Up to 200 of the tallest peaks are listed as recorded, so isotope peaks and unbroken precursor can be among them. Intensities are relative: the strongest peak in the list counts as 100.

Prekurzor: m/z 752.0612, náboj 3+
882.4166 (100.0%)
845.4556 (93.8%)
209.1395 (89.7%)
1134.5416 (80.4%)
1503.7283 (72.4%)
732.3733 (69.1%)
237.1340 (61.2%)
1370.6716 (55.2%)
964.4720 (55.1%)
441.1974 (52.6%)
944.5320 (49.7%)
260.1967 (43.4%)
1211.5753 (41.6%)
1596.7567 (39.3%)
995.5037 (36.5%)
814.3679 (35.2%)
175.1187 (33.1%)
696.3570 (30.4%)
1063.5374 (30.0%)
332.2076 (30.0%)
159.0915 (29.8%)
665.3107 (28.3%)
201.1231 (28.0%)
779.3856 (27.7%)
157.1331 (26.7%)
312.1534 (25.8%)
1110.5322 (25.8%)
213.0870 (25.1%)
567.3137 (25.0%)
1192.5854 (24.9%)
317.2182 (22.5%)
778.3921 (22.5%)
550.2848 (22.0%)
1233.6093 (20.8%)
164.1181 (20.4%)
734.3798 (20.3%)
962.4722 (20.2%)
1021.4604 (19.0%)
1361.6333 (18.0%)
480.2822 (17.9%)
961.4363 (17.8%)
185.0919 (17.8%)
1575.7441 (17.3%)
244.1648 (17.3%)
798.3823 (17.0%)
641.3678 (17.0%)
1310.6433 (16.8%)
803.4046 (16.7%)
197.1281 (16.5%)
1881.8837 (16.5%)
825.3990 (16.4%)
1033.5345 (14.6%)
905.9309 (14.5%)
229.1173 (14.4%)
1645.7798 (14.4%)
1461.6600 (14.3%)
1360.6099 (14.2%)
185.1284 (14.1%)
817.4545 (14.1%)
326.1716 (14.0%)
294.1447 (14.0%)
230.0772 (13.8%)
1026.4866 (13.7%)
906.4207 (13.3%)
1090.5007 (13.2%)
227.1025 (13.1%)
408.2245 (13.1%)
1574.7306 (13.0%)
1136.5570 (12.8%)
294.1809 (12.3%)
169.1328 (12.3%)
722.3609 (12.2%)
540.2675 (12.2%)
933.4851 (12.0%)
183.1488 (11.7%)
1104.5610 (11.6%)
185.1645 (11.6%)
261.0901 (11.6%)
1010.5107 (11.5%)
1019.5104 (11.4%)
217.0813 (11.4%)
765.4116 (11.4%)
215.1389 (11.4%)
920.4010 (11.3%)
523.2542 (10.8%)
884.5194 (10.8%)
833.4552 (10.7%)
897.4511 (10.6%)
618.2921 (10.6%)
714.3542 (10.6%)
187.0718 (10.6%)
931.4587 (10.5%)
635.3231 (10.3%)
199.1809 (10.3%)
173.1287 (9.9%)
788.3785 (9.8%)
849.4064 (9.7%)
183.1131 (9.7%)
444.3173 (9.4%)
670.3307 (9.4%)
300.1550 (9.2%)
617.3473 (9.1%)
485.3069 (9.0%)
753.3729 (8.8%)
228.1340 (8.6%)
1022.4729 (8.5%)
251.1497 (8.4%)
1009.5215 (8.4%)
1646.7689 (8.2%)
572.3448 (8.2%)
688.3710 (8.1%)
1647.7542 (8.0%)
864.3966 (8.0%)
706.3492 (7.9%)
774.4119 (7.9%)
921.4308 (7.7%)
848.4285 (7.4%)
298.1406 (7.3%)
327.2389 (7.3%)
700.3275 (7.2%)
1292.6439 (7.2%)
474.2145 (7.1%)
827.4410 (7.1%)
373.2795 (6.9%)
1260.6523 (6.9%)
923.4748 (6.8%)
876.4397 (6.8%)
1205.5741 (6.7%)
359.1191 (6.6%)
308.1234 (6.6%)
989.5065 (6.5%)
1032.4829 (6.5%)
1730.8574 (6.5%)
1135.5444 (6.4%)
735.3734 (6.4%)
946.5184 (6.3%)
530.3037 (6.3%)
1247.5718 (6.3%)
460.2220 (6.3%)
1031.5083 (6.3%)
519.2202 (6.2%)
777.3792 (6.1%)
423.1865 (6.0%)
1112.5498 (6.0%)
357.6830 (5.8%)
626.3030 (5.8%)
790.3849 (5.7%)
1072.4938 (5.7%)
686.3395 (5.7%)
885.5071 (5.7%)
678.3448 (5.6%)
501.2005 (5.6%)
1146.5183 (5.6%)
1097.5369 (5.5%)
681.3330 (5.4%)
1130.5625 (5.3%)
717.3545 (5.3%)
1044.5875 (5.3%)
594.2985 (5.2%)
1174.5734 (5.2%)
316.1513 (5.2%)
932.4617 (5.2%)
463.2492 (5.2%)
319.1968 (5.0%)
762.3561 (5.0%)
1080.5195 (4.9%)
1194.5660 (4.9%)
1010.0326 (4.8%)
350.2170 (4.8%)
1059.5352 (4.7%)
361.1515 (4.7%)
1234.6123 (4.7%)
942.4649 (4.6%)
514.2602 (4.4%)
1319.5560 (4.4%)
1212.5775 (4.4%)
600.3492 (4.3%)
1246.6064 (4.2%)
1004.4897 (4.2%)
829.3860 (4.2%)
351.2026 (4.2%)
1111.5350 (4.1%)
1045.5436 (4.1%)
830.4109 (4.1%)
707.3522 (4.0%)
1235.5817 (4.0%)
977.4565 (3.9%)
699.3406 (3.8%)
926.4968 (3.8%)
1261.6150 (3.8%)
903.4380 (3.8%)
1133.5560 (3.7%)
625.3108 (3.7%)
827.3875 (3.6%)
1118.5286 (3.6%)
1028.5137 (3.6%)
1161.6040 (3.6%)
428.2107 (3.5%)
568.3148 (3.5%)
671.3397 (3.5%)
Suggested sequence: KVVSASC(+57.02)IVVTDIGEESYGLK
Estimated confidence: very strong
PTMs: carbamidomethylation on C7 | Formula: C98H164N24O34S | Monoisotopic mass: 2253.1562 Da | Precursor mass error: +2.4 ppm | Bonds covered: 17 of 20 | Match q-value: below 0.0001 | Protein match: 40S ribosomal protein S12 (G4VAJ9) | Residues: 96-116 | Measured neutral mass: 2253.162 Da | Stretches of unproven order: S4-A5, L20-K21
Peak identities: 882.4166 y8; 845.4556 b8; 732.3733 b7; 964.4720 y18++; 944.5320 b9; 260.1967 y2; 1211.5753 y11; 995.5037 y9; 696.3570 y6; 1063.5374 y20++; 1110.5322 y10; 567.3137 y5; 317.2182 y3; 550.2848 y5-NH3; 480.2822 y4; 1310.6433 y12; 825.3990 y7; 817.4545 a8; 714.3542 b7-H2O; 300.1550 internal IGE; 485.3069 b5; 572.3448 b6; 298.1406 internal VTD-H2O; 327.2389 b3; 1292.6439 y12-H2O; 827.4410 b8-H2O; 308.1234 internal SYG; 460.2220 internal SC(+57.02)IV; 357.6830 b7-H2O++; 678.3448 y6-H2O; 316.1513 internal VTD; 361.1515 internal SC(+57.02)I; 1212.5775 y11 13C; 1111.5350 y10 13C; 568.3148 y5 13C

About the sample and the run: The sample is from Schistosoma mansoni. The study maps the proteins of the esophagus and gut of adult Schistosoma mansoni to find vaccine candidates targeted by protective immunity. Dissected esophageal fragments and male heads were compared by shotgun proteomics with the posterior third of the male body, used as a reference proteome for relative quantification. Digestion enzyme: trypsin.